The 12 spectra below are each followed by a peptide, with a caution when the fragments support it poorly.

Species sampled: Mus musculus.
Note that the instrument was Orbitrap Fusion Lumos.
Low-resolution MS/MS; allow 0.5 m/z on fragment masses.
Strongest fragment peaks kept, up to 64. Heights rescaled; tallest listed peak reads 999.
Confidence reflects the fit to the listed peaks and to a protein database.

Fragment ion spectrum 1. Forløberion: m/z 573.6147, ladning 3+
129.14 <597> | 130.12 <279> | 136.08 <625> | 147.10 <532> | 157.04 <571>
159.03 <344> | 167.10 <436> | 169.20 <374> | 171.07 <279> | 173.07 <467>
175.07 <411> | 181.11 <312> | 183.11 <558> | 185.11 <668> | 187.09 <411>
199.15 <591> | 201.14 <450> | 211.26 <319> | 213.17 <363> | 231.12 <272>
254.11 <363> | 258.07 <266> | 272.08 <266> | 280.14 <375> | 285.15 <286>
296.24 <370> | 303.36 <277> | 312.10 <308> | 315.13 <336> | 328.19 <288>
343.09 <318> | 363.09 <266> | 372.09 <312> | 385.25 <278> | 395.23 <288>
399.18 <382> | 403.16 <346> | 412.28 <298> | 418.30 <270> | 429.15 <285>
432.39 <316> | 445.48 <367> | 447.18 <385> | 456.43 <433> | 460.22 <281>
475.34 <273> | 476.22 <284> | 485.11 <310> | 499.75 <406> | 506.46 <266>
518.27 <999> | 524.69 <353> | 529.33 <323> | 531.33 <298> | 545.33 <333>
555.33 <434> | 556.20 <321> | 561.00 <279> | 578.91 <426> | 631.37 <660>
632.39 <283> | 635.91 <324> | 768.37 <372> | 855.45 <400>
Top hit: unidentified

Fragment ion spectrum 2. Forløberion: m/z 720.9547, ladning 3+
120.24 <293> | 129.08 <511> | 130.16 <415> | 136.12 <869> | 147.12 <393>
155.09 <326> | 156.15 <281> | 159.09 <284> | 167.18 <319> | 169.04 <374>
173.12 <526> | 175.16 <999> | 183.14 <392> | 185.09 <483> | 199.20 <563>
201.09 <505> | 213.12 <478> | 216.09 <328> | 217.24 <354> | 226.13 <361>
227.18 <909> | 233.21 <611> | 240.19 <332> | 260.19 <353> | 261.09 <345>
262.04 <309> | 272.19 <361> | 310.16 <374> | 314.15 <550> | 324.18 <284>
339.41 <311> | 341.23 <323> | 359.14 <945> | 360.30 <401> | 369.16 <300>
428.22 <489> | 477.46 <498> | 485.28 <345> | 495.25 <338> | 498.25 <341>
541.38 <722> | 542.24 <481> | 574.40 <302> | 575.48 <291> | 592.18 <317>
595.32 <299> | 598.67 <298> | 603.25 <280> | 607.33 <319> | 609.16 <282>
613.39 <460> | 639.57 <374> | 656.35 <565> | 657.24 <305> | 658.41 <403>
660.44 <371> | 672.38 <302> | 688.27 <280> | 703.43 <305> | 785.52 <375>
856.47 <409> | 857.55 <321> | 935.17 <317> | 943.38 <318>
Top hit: unassigned

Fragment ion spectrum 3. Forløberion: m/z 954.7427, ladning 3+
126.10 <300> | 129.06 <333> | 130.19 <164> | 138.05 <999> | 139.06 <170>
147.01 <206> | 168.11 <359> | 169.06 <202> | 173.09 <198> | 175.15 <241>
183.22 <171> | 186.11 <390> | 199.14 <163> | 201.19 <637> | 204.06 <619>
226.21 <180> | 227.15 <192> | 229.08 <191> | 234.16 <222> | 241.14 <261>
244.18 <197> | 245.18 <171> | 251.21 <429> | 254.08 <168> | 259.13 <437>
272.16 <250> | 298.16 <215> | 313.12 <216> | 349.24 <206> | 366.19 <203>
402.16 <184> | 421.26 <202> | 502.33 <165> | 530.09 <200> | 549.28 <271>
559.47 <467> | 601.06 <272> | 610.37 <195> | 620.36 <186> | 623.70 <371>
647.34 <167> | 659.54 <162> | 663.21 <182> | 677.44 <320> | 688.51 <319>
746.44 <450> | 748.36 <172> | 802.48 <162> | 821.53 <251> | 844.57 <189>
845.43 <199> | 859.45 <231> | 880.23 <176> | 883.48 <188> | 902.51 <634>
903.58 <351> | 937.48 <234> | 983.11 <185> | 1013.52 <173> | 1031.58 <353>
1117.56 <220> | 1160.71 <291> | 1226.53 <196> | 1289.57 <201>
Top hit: unassigned

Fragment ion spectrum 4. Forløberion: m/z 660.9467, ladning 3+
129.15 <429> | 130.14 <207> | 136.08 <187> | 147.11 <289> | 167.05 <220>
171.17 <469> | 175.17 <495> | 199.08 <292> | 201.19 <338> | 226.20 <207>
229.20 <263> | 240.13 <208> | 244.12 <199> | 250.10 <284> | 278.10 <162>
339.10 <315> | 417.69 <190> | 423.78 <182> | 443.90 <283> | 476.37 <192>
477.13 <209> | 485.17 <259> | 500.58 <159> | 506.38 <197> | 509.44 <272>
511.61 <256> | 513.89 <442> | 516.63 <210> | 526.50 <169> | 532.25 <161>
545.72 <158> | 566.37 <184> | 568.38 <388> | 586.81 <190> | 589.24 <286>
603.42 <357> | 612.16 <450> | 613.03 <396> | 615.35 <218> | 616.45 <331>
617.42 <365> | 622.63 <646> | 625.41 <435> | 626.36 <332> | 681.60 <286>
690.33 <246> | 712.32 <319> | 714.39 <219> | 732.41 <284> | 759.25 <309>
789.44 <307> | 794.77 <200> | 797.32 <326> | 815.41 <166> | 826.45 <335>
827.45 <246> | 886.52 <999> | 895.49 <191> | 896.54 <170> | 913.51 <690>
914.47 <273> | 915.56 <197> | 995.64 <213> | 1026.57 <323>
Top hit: ES[Phospho]PAHEVTHSNSGVYMR
Conf.: fairly high, 95%
Other candidates: none
Molecular formula: C79H122N25O31PS | Protein: Equilibrative nucleoside transporter 4 (Slc29a4, Q8R139) | Organism: Mus musculus
Fragment matches:
175.17 y1 +R
568.38 y4 +VYM
625.41 y5 +G
712.32 y6 +S
826.45 y7 +N
913.51 y8 +S
690.33 y12²⁺
759.25 y13²⁺ +H
794.77 y14²⁺ +A
199.08 b2-H3PO4
732.41 b7-H3PO4
789.44 b15-H3PO4²⁺
417.69 y11³⁺ or b8-H3PO4²⁺
136.08 immonium Y
914.47 y8 isotope

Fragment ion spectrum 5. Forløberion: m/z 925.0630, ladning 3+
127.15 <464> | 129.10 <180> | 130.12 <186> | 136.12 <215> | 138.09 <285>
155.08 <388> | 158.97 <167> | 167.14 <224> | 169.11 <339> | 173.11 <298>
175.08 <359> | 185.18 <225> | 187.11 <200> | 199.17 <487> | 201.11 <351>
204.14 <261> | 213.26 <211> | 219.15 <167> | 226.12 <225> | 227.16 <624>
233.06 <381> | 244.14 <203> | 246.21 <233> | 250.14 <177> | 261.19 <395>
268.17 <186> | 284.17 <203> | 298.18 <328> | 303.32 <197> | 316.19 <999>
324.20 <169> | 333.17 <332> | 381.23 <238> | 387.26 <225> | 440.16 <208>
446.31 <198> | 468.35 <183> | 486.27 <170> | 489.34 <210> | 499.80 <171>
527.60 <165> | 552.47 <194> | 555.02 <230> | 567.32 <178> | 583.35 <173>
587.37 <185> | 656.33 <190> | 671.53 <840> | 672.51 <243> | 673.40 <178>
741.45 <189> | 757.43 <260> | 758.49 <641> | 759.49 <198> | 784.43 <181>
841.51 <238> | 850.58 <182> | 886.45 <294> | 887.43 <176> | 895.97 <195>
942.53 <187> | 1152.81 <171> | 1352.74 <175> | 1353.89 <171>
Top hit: not identified

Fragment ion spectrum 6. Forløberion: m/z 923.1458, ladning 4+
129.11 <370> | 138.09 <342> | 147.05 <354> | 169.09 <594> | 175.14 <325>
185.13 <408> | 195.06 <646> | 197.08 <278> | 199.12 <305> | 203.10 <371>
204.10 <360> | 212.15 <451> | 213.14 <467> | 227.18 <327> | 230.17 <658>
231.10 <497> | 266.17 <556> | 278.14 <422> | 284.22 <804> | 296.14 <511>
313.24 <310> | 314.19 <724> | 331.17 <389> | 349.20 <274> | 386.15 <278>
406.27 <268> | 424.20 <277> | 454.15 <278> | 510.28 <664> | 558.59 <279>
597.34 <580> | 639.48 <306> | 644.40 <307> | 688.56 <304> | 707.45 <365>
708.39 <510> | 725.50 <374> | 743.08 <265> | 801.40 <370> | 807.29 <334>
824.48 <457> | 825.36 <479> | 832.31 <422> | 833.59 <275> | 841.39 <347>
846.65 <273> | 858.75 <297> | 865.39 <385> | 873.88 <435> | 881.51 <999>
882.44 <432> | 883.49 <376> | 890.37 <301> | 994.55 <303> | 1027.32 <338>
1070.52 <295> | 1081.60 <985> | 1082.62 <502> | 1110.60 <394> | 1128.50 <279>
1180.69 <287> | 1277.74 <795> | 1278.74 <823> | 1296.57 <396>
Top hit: no confident match

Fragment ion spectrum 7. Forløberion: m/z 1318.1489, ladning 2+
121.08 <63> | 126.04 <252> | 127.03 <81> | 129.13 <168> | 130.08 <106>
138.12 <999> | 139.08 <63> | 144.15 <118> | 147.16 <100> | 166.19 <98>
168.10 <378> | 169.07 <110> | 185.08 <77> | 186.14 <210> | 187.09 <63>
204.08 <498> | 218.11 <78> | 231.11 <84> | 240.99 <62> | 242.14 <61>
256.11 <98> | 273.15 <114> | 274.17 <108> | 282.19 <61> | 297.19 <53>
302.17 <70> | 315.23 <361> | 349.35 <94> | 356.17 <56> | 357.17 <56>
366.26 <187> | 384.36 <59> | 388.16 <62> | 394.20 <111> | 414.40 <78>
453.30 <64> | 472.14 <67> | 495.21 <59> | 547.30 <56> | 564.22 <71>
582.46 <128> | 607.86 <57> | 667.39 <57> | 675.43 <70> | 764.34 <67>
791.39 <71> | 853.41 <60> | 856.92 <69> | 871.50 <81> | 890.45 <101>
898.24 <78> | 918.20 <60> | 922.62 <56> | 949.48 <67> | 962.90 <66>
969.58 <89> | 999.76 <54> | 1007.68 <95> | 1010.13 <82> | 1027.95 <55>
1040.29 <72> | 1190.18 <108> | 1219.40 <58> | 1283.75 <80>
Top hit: KPPAPPSPVQSQSPSTNWS[Phospho]PAVPAK
Conf.: medium, 65%
Other candidates: KPPAPPSPVQSQS[Phospho]PSTNWSPAVPAK (very low, 10%); KPPAPPSPVQSQSPS[Phospho]TNWSPAVPAK (very low, 5%); KPPAPPSPVQSQSPST[Phospho]NWSPAVPAK (very low, 5%)
The fragments leave the site open.
Protein: Serine/arginine repetitive matrix protein 1 (Srrm1, Q52KI8) | Organism: Mus musculus
Fragment matches (first sequence):
147.16 y1 +K
218.11 y2 +A
315.23 y3 +P
414.40 y4 +V
582.46 y6 +PA
394.20 b4
675.43 b7 +PPS
871.50 b9 +PV
999.76 b10 +Q
129.13 y1-H2O
297.19 y3-H2O
853.41 b9-H2O
1283.75 b13-H2O
366.26 a4

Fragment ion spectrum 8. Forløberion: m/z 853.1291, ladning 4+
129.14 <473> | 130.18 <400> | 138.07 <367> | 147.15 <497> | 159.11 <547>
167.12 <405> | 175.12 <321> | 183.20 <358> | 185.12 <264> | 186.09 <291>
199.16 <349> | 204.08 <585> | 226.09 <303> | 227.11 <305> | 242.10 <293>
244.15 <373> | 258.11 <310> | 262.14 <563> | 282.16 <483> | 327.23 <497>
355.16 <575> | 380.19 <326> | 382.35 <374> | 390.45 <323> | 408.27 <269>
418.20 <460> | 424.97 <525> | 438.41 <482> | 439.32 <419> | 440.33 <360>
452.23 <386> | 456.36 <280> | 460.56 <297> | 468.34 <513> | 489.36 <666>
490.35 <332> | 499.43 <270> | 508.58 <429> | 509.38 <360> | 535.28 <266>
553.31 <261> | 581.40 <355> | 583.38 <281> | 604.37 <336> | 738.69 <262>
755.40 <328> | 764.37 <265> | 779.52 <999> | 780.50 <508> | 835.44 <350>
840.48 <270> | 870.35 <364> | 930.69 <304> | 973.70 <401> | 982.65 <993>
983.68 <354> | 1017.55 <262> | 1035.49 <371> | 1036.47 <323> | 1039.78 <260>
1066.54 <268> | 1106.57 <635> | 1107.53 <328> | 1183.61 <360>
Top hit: unidentified

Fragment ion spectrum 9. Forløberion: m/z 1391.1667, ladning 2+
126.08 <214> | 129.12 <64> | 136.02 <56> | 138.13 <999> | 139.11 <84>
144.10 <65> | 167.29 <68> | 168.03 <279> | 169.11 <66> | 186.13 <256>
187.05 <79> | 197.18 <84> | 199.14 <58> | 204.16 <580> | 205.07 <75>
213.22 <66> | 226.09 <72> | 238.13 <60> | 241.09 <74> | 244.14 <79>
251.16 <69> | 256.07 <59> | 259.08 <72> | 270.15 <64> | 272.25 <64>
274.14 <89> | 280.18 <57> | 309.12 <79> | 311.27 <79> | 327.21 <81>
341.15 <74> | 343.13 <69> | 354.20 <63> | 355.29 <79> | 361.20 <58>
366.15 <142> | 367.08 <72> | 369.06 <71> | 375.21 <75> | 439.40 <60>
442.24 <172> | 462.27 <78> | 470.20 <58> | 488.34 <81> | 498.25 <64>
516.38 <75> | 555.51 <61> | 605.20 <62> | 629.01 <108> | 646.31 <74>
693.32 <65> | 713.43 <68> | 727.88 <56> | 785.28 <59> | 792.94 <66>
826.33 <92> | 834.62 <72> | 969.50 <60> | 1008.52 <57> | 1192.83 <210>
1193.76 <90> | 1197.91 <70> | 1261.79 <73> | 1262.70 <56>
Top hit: no peptide assigned

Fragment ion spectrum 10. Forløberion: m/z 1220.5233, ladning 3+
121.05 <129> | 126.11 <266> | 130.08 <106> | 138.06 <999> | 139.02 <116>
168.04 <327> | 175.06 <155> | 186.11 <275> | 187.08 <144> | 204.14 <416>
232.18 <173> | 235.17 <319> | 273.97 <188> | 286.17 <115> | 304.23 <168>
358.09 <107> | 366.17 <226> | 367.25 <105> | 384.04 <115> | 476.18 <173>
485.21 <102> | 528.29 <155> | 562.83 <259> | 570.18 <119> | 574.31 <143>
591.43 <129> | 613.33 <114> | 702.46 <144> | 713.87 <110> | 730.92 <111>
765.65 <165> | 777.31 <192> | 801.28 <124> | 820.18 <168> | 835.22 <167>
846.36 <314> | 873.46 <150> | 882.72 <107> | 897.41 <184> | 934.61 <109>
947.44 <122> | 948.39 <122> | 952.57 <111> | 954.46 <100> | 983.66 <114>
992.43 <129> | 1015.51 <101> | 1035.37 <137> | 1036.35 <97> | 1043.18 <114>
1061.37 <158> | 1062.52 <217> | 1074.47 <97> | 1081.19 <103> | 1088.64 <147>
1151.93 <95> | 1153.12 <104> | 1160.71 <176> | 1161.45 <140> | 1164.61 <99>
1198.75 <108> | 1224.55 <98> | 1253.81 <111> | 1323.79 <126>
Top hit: no confident match

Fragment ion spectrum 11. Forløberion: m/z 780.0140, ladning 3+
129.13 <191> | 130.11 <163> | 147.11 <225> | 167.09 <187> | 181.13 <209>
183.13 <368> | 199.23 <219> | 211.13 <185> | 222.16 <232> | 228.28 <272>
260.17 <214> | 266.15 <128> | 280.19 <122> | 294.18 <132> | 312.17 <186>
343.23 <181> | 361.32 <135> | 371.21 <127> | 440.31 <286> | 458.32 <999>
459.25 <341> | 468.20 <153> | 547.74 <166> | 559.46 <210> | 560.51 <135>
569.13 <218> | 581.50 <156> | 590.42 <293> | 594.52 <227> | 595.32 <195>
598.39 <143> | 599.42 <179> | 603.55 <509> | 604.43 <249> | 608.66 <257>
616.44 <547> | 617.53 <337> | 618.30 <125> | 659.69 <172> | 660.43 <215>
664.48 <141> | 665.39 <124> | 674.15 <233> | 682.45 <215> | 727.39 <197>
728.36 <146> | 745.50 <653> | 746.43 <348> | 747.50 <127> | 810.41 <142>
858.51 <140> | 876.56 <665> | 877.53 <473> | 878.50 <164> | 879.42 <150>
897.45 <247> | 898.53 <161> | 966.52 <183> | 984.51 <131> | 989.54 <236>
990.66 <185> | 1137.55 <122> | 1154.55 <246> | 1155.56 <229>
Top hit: LNDSDHQSSTS[Phospho]PLMEGTPTIK
Conf.: medium, 75%
Other candidates: LNDSDHQSST[Phospho]SPLMEGTPTIK (very low, 20%); LNDSDHQSS[Phospho]TSPLMEGTPTIK (very low, 5%)
The fragments leave the site open.
Protein: Vam6/Vps39-like protein (Vps39, Q8R5L3) | Organism: Mus musculus
Fragment matches (first sequence):
147.11 y1 +K
260.17 y2 +I
361.32 y3 +T
458.32 y4 +P
559.46 y5 +T
616.44 y6 +G
745.50 y7 +E
876.56 y8 +M
228.28 b2 +LN
343.23 b3 +D
682.45 b6 +SDH
810.41 b7 +Q
984.51 b9 +SS
129.13 y1-H2O
440.31 y4-H2O
598.39 y6-H2O
599.42 y6-NH3
858.51 y8-H2O
211.13 b2-NH3
966.52 b9-H2O
1154.55 b11-H3PO4
897.45 b8 or y16²⁺
989.54 y9 or b18²⁺
459.25 y4 isotope
746.43 y7 isotope
877.53 y8 isotope

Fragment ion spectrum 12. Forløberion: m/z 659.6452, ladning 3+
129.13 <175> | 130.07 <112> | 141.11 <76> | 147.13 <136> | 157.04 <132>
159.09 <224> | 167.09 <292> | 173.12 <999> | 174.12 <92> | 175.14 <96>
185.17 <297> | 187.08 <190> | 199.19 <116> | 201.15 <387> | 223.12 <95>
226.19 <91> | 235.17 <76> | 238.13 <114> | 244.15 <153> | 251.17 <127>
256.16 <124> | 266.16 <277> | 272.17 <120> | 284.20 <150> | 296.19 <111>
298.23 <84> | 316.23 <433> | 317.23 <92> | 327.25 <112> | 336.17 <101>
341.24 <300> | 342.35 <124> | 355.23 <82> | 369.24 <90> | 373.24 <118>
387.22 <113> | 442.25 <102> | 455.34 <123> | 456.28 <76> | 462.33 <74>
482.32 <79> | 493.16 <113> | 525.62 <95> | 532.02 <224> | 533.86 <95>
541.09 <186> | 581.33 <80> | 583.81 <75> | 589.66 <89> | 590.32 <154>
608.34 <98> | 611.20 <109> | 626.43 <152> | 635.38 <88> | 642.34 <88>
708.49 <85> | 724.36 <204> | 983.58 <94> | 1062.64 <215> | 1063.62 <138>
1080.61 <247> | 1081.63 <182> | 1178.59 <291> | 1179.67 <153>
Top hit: SLDAEPSVPSAAKPSS[Phospho]PEK
Conf.: fairly high, 90%
Other candidates: SLDAEPSVPSAAKPS[Phospho]SPEK (very low, 5%)
The fragments leave the site open.
Molecular formula: C81H134N21O34P | Protein: Pogo transposable element with ZNF domain (Pogz, Q8BZH4) | Organism: Mus musculus
Fragment matches (first sequence):
147.13 y1 +K
373.24 y3 +PE
724.36 y6 +PSS[Phospho]
462.33 y8²⁺ +AK
1178.59 y11 +PSA
201.15 b2 +SL
316.23 b3 +D
387.22 b4 +A
129.13 y1-H2O
355.23 y3-H2O
442.25 y4-H3PO4
626.43 y6-H3PO4
1080.61 y11-H3PO4
298.23 b3-H2O
369.24 b4-H2O
173.12 a2
983.58 b10 or y10-H3PO4